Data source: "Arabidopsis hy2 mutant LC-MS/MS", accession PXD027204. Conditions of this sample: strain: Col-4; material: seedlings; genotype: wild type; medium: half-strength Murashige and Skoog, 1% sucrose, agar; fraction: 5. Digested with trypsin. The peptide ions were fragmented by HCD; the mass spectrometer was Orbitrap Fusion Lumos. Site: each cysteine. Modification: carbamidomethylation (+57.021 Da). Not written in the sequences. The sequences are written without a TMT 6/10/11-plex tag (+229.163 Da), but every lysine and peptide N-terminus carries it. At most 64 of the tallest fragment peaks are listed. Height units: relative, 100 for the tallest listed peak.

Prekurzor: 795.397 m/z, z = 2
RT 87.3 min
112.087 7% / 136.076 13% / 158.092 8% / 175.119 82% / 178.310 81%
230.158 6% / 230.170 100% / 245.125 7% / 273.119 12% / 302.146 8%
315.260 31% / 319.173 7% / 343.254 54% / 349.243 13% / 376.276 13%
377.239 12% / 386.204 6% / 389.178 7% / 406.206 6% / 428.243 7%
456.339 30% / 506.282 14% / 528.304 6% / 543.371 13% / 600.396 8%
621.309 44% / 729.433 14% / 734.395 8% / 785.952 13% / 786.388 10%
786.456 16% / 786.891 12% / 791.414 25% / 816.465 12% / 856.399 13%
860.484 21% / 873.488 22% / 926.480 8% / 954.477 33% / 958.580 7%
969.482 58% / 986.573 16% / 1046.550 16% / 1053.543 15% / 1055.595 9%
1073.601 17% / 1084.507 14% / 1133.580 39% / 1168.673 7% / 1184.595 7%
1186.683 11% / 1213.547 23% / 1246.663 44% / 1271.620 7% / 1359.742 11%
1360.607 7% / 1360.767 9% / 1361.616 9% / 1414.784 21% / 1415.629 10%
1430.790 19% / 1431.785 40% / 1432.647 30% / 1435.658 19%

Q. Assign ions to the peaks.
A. 175.119 y1+ | 319.173 y3+ | 406.206 y4+ | 856.399 y8+ | 969.482 y9+ | 1084.507 y10+ | 1213.547 y11+ | 377.239 b1+ | 506.282 b2+ | 621.309 b3+ | 734.395 b4+ | 791.414 b5+ | 954.477 b6+ | 1053.543 b7+ | 1184.595 b8+ | 1271.620 b9+ | 158.092 y1-NH3+ | 245.125 y2-NH3+ | 302.146 y3-NH3+ | 389.178 y4-NH3+ | 349.243 a1+ | 926.480 a6+ | 786.388 p-H2O++ | 112.087 imm R-NH3 | 136.076 imm Y | 230.170 cleaved tag | 786.891 p-H2O++ iso1

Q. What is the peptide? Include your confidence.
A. FEDLGYVMSGSR
Posterior probability: 0.99
Another precursor seems to contribute: LLSGESGISLIDR (2+), giving 456.339 b2+ | 543.371 b3+ | 600.396 b4+ | 729.433 b5+ | 816.465 b6+ | 860.484 y8+ | 873.488 b7+ | 986.573 b8+ | 1046.550 y10+ | 1073.601 b9+ | 1133.580 y11+ | 1186.683 b10+ | 1246.663 y12+